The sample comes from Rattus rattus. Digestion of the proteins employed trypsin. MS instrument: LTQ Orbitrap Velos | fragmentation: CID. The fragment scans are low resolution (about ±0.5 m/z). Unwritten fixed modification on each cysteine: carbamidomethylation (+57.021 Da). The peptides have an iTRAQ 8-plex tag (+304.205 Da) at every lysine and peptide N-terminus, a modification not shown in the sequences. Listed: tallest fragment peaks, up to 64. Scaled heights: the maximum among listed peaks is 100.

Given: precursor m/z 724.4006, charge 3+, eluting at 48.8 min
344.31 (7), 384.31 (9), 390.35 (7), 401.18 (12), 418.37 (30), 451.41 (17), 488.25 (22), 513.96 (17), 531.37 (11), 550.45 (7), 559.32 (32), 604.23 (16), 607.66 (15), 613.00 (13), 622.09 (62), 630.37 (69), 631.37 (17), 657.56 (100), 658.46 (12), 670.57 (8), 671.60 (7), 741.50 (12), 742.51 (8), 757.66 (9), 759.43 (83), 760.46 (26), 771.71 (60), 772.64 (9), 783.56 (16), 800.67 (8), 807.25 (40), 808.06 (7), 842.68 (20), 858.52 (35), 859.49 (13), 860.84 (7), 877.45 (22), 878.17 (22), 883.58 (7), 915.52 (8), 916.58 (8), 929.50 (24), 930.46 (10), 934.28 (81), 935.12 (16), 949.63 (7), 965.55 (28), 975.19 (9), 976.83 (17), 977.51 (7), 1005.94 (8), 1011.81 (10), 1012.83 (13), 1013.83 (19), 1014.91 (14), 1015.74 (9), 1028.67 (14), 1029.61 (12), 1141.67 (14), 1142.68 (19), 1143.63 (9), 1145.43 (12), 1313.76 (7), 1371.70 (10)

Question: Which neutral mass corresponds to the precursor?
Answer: With 1.00728 as the proton mass, (m/z − 1.00728) × 3 = 2170.180 Da.

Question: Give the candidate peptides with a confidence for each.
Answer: LLRLPESEAVEAASPER, probability 99%

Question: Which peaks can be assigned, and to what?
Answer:
b3^2+: 344.31
a1: 390.35
y3: 401.18
b1: 418.37
y4: 488.25
b6^2+: 513.96
b2: 531.37
y5: 559.32
b8-18^2+: 613.00
b8^2+: 622.09
y6: 630.37
y6 isotope: 631.37
b9^2+: 657.56
b3-17: 670.57
y7: 759.43
y7 isotope: 760.46
b11^2+: 771.71
b4-17: 783.56
b4: 800.67
b12^2+: 807.25
b13^2+: 842.68
y8: 858.52
y8 isotope: 859.49
y16^2+: 877.45
y9: 929.50
y9 isotope: 930.46
b15^2+: 934.28
b9: 1313.76
y13: 1371.70

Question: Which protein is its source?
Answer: Threonylcarbamoyl-AMP synthase (Yrdc, Q499R4, Rattus norvegicus), residues 48 to 64.

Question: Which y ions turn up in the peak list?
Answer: y3, y4, y5, y6, y7, y8, y9, y13 and y16.

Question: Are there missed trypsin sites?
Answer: Missed after R3; count 1.